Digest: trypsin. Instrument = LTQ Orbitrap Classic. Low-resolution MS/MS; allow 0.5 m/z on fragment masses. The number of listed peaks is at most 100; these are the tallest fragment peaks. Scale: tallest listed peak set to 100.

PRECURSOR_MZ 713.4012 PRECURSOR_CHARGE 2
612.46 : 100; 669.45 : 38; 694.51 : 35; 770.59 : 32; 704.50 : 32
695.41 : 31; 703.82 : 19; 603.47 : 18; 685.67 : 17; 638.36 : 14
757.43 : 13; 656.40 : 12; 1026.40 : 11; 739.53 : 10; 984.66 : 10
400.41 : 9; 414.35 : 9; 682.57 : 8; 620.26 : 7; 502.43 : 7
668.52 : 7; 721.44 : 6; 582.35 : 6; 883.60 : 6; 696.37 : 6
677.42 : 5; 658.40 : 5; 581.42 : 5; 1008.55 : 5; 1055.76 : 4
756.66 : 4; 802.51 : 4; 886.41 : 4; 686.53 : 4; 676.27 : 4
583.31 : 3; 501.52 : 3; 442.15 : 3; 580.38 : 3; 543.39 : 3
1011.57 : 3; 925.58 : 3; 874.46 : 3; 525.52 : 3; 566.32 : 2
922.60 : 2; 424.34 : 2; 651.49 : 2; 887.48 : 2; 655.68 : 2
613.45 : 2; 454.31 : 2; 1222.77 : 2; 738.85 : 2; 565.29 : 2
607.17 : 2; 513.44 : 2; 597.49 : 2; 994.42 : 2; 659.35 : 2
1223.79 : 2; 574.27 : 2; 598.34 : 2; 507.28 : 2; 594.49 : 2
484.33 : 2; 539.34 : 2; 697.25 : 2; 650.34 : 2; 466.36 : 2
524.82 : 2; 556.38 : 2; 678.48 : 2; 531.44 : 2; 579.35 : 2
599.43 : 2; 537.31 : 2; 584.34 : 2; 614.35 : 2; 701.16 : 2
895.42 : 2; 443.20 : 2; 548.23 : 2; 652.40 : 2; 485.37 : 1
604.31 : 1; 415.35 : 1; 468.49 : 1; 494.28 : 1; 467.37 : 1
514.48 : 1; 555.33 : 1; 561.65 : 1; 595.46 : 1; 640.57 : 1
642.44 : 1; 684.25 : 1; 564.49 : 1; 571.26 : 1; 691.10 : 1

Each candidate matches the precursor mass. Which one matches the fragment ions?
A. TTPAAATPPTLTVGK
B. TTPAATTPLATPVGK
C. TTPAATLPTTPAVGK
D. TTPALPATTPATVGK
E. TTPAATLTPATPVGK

E, namely TTPAATLTPATPVGK.

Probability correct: 99%
Explained peaks:
400.41 y4
414.35 a5
424.34 b5-H2O
543.39 b6
603.47 y13-H2O 2+
612.46 y13 2+
638.36 b7-H2O
651.49 y7-H2O
656.40 b7
669.45 y7
704.50 prec-H2O 2+
739.53 b8-H2O
757.43 b8
770.59 y8
883.60 y9
925.58 b10
984.66 y10
1008.55 b11-H2O
1055.76 y11
1222.77 b13